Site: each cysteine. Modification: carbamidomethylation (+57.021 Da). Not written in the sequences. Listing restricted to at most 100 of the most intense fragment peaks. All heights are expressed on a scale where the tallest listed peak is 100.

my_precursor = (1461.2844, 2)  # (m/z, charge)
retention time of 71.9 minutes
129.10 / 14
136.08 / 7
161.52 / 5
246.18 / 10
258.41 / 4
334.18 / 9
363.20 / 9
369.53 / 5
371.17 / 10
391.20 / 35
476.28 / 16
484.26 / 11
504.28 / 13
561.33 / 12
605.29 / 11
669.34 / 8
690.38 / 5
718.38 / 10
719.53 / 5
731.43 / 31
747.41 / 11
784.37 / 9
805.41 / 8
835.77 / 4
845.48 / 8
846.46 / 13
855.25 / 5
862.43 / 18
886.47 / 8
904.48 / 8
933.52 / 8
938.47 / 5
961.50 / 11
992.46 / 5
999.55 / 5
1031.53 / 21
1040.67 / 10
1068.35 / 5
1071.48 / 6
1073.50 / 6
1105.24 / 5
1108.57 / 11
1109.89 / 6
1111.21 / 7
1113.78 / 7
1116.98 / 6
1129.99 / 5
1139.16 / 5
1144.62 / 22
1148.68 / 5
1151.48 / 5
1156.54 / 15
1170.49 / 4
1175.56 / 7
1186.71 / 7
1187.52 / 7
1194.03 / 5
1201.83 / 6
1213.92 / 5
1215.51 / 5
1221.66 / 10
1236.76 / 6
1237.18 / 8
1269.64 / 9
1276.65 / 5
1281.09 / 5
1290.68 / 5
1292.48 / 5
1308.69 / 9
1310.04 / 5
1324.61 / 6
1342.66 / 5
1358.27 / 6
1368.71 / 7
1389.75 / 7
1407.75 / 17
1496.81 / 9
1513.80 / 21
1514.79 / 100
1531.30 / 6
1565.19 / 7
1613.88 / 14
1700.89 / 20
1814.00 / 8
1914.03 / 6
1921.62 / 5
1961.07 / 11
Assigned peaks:
246.18  y2 +VK
561.33  y5 +SDL
731.43  y7 +GI
846.46  y8 +N(+0.98)
1031.53  y10 +GQ
1144.62  y11 +L
1514.79  y14 +PCI
1613.88  y15 +V
1700.89  y16 +S
1814.00  y17 +L
1961.07  y18 +F
334.18  b3 +GLY
391.20  b4 +G
504.28  b5 +I
747.41  b7 +KD
862.43  b8 +D
961.50  b9 +V
1108.57  b10 +F
1221.66  b11 +L
1308.69  b12 +S
1407.75  b13 +V
129.10  y1-18
1496.81  y14-18
1290.68  b12-18
1389.75  b13-18
363.20  a4
371.17  int. PCI
484.26  int. PCIL
669.34  int. PCILGQ
136.08  immonium Y
Best candidate: GLYGIKDDVFLSVPCILGQN(+0.98)GISDLVK (0.95); else GLYGIKDDVFLSVPCILGQ(+0.98)NGISDLVK (0.05)
Localization is not certain.
Monoisotopic mass: 2920.5256 Da; Precursor mass error: +9.8 ppm; Explained intensity: 56%; Bond coverage: 16 of 26; From protein: L-lactate dehydrogenase A chain (LDHA, P00338); Taxon: Homo sapiens; Measured neutral mass: 2920.554 Da; Stretches of unproven order: G1-Y3, K6-D7, P14-I16, G18-Q19, G21-I22, S23-L25, V26-K27

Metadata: Taxonomy: Homo sapiens. Sample details: clinical group: histologically normal; time: fetal; material: heart; extract: basic reversed-phase peptide fractionation; method: basic reversed-phase fractionation, LTQ Orbitrap Elite; fraction: 16. Digest: trypsin. Precursor fragmentation: HCD.